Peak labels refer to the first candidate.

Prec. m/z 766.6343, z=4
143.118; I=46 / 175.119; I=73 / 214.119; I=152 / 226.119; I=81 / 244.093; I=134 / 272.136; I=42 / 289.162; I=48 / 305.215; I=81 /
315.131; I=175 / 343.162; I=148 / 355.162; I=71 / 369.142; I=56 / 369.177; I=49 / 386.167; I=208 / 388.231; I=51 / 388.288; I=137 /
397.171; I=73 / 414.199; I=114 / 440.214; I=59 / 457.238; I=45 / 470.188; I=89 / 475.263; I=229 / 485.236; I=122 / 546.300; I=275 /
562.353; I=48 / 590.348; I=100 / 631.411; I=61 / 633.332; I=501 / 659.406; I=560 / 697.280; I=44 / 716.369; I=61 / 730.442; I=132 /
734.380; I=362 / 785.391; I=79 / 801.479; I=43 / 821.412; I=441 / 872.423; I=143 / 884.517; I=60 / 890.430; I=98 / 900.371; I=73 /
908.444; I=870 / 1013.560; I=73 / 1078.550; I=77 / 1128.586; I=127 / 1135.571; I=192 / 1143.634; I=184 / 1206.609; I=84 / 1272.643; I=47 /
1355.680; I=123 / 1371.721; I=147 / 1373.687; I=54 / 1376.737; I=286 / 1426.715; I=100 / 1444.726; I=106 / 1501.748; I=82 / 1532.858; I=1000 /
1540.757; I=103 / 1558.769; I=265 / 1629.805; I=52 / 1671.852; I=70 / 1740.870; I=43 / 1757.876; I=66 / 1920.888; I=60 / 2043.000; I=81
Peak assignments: y1 (175.119); b2 (214.119); internal PQ (226.119); internal NE (244.093); y2-NH3 (272.136); y2 (289.162); cleaved tag (305.215); internal NEA (315.131); b3 (343.162); internal PQE (355.162); internal EAAP (369.177); internal NEAA (386.167); y3 (388.231); b4-NH3 (397.171); b4 (414.199); a5 (457.238); internal PQED (470.188); y4 (475.263); b5 (485.236); y5 (546.300); internal EK(tmtpro) (562.353); y6 (633.332); internal PEK(tmtpro) (659.406); y7-H2O (716.369); internal APEK(tmtpro) (730.442); y7 (734.380); y8 (821.412); internal PEK(tmtpro)PQ (884.517); y9-H2O (890.430); y9 (908.444); internal PEK(tmtpro)PQE (1013.560); y11 (1078.550); y12 (1135.571); b8 (1143.634); y13 (1206.609); y20 (1920.888); b18 (2043.000)
Match: VNEAAPEK(tmtpro)PQEDSGTAGGISSTSASVNR (almost certain, 99%)
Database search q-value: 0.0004
Protein match: E3 ubiquitin-protein ligase UBR4 (Ubr4, Q2TL32)
Taxon: Rattus norvegicus
Precursor neutral mass: 3062.508 Da
Order not fixed by the main ion series: V1-N2, P6-K8, P9-T15

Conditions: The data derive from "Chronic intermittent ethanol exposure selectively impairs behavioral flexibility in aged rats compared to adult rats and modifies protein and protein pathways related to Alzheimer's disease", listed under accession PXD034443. The sample was obtained from Rattus norvegicus. Experimental condition: material: hippocampus; time: young adult (8 weeks old at start); tmt mix: ethanol gavage and water gavage rats; fraction: 4. Digestion: trypsin. Mass spectrometer used: Q Exactive HF.